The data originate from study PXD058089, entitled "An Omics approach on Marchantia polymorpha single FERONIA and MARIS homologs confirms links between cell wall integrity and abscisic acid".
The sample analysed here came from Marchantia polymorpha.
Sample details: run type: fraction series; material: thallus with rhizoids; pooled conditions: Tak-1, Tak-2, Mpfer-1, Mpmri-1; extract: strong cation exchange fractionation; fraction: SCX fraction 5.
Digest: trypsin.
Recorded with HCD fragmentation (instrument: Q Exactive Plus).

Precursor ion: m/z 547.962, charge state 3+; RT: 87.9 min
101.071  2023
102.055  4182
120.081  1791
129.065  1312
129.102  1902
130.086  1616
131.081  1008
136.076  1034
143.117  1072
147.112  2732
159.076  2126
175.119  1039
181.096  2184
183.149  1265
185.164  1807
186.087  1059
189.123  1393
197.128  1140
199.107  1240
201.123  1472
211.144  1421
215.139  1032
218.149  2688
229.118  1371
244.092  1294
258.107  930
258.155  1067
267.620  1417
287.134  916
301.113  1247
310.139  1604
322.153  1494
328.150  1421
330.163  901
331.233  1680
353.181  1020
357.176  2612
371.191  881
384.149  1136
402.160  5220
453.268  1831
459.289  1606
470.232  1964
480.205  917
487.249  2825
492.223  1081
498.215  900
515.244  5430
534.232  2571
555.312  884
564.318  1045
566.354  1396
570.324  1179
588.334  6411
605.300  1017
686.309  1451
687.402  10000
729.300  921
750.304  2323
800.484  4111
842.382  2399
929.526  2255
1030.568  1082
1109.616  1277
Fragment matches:
imm(Q)	101.071
imm(E)	102.055
y(1)-H2O	129.102
y(1)-NH3	130.086
a(2)	131.081
y(1)	147.112
b(2)	159.076
internal PT-H2O	181.096
internal IP-CO	183.149
internal GQ	186.087
internal PT	199.107
y(2)-NH3	201.123
internal IP	211.144
y(2)	218.149
internal DI	229.118
internal QD	244.092
internal EQ	258.107
b(3)	287.134
internal GQD	301.113
internal PTE-H2O	310.139
internal PTE	328.150
y(3)	331.233
internal EQL-H2O	353.181
internal QDI	357.176
internal EQL	371.191
b(4)-H2O	384.149
b(4)	402.160
y(4)	459.289
a(5)	487.249
b(5)-NH3	498.215
b(5)	515.244
y(10)-H2O 2+	555.312
y(10) 2+	564.318
y(5)-H2O	570.324
y(5)	588.334
y(6)	687.402
y(7)	800.484
b(8)	842.382
y(8)	929.526
y(9)	1030.568
y(10)-H2O	1109.616
Top hit: TGQDIPTEIVEQLAK
Reliability: 0.99
Modified residues: none
Explained intensity: 74%
Bond coverage: 13 of 14